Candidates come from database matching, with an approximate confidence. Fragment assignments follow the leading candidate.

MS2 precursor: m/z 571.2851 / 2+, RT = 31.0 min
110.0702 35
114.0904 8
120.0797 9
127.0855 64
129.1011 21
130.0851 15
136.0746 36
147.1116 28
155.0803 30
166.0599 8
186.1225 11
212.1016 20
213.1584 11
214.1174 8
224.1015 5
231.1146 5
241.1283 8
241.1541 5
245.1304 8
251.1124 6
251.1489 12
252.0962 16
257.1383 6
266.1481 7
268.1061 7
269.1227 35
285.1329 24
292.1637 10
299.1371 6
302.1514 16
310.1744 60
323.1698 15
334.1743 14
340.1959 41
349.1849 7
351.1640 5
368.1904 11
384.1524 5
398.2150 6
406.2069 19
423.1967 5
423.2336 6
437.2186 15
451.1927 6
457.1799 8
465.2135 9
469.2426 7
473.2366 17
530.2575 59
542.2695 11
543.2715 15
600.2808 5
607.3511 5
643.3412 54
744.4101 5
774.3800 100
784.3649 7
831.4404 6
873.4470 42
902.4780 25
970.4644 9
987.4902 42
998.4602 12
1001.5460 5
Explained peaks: 147.1116 y1 +K, 310.1744 y2 +Y, 473.2366 y3 +Y, 530.2575 y4 +G, 643.3412 y5 +L, 774.3800 y6 +M, 873.4470 y7 +V, 987.4902 y8 +N, 155.0803 b2 +GP, 269.1227 b3 +N, 368.1904 b4 +V, 129.1011 y1-18, 130.0851 y1-17, 292.1637 y2-18, 970.4644 y8-17, 251.1124 b3-18, 252.0962 b3-17, 351.1640 b4-17, 127.0855 a2, 241.1283 a3, 340.1959 a4, 186.1225 int. NV-28, 212.1016 int. PN, 214.1174 int. NV, 231.1146 int. VM, 245.1304 int. ML, 302.1514 int. MLG, 334.1743 int. LGY, 384.1524 int. GYY, 465.2135 int. MLGY, 136.0746 imm. Y
Plausible peptides: {"GPNVMLGYYK": 0.99}
Formula: C53H80N12O14S
Theoretical neutral mass: 1140.5638 Da
Matched intensity: 71%
Bonds covered: 8 of 9
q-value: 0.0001
Species: Flavobacterium johnsoniae
Measured neutral mass: 1140.556 Da

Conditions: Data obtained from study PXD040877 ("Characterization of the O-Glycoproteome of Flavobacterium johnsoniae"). Sample origin: Flavobacterium johnsoniae UW101. Recorded for this sample: strain: UW101; material: soluble fraction; extract: SDS-PAGE gel bands, trypsin digest. The proteins had been digested by trypsin. Analysis was carried out on Orbitrap Fusion Lumos.